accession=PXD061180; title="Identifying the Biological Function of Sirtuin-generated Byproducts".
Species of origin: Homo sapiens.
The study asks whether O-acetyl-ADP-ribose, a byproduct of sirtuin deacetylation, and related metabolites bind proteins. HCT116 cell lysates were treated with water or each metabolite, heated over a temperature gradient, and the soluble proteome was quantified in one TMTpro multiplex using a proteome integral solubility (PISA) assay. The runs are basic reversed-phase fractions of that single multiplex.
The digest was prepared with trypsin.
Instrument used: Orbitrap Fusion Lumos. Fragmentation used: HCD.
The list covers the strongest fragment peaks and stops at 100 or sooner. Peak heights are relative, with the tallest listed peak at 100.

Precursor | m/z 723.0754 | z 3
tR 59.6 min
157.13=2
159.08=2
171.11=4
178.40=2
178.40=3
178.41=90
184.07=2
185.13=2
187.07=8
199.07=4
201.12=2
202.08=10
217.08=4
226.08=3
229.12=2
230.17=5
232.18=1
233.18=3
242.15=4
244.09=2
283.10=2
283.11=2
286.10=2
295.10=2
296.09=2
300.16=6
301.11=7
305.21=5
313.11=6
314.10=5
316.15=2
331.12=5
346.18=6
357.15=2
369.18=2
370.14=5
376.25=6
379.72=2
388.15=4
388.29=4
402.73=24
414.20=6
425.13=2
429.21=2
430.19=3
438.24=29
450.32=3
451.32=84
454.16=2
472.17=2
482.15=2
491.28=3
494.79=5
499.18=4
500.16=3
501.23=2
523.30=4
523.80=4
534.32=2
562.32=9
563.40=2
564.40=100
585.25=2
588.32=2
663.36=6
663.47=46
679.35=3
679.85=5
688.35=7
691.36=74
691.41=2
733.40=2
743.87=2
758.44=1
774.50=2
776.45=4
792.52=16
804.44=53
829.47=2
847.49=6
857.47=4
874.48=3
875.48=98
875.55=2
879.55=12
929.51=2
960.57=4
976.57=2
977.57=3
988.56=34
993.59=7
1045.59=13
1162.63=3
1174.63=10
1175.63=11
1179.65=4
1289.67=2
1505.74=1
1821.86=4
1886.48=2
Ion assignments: [(564.40, "y2"), (875.48, "b6"), (451.32, "y1"), (691.36, "b4"), (804.44, "b5"), (663.47, "y3"), (988.56, "b7"), (792.52, "y4"), (1045.59, "b8"), (879.55, "y5"), (1175.63, "b9 iso1"), (1174.63, "b9"), (202.08, "internal NS"), (562.32, "b3"), (187.07, "internal S(fo)A"), (993.59, "y6"), (301.11, "internal GEN"), (376.25, "b1"), (663.36, "a4"), (313.11, "internal ENS-H2O"), (847.49, "a6"), (414.20, "internal LGEN"), (300.16, "internal LGE"), (305.21, "cleaved tag"), (331.12, "internal ENS"), (857.47, "b6-H2O"), (1179.65, "y8"), (388.15, "internal GENS"), (217.08, "internal SE"), (199.07, "internal SE-H2O"), (960.57, "a7"), (171.11, "internal LG"), (242.15, "internal ALG"), (776.45, "a5"), (1162.63, "y8-NH3"), (491.28, "b2"), (430.19, "internal NSEV"), (226.08, "internal EN-H2O"), (977.57, "y6-NH3 iso1"), (159.08, "internal S(fo)A-CO"), (976.57, "y6-NH3"), (157.13, "internal LA-CO"), (244.09, "internal EN"), (185.13, "internal LA"), (283.10, "internal GEN-H2O"), (184.07, "internal NS-H2O"), (774.50, "y4-H2O"), (316.15, "internal SEV"), (229.12, "internal EV"), (201.12, "internal EV-CO"), (534.32, "a3")]
Putative IDs: {"(tmtpro)-AS(fo)AELALGENSEVLK(tmtpro)": "probable, 90%"}
Elemental formula: C82[13C]14H161N19[15N]4O32; Theoretical neutral mass: 2166.2029 Da; Precursor mass error: +0.7 ppm; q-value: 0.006